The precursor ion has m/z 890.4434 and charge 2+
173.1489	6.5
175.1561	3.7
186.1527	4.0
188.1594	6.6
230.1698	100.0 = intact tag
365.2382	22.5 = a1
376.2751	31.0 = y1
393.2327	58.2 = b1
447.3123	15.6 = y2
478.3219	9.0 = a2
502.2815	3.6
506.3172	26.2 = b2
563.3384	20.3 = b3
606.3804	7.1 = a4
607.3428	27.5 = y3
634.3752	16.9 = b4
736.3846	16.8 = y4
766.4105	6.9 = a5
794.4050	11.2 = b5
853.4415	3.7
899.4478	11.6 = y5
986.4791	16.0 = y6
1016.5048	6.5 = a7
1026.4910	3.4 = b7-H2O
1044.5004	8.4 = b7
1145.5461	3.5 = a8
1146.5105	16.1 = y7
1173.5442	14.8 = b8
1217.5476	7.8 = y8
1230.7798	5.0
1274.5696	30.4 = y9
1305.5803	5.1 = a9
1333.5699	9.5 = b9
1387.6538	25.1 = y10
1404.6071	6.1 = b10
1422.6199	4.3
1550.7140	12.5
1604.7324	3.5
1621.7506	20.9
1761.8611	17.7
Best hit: [TMT6plex]-YLGAC[Carbamidomethyl]SYEC[Carbamidomethyl]AK[TMT6plex]
Probability: 0.99
Modified residues: a TMT 6/10/11-plex tag on the N-terminus, carbamidomethylation on C5, carbamidomethylation on C9 and a TMT 6/10/11-plex tag on K11; Calculated mass: 1778.8737 Da; Mass error: -0.8 ppm; Intensity explained: 85%; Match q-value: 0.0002; From protein: tRNA uridine(34) hydroxylase (trhO, P67326); Species: Staphylococcus aureus; Observed mass: 1778.872 Da; Order taken from the database: none

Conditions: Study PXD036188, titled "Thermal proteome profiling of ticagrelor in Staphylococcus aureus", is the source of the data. organism=Staphylococcus aureus. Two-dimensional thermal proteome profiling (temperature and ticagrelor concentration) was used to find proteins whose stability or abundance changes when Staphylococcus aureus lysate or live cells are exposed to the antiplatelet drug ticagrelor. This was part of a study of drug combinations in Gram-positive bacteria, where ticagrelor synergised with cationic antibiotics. Conditions of this sample: tmt mix: ticagrelor doses and temperatures (2D thermal proteome profiling). Peptides were generated by digestion with trypsin. Analysis was carried out on Q Exactive.